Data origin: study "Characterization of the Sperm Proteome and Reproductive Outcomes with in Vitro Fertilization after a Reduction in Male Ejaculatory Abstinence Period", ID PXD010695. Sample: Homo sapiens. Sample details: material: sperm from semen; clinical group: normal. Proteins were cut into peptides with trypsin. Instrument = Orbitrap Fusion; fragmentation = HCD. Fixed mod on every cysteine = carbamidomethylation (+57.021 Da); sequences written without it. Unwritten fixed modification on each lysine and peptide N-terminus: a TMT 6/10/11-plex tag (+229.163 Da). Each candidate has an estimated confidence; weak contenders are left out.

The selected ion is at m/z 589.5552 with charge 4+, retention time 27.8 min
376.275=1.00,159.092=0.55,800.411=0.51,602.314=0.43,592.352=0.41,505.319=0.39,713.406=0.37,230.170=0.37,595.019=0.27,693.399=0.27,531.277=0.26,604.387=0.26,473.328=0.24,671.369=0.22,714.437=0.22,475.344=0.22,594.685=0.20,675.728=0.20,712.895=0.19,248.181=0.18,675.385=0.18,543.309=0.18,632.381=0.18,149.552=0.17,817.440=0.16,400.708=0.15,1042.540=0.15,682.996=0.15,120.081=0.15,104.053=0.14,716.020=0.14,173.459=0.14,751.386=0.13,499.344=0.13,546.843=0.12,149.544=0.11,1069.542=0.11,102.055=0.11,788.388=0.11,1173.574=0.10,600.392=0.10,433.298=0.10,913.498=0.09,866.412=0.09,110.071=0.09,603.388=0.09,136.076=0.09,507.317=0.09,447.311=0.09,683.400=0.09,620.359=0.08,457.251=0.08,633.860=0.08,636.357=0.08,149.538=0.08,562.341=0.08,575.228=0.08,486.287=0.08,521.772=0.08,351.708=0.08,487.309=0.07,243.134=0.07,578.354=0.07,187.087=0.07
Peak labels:
102.055	Imm-E
104.053	Imm-M
230.170	intact tag
376.275	y1
486.287	b3
487.309	y2-18
505.319	y2
543.309	b4
592.352	y3
671.369	b5
675.385	y4-18
693.399	y4
800.411	b6
913.498	b7
1042.540	b8
1069.542	y8
1173.574	b9
Best match: AQGGQELEMISGTMTSEK, probability 0.99
Modified residues: only the fixed ones; Error: +2.3 ppm; Backbone bonds with an ion: 12 of 17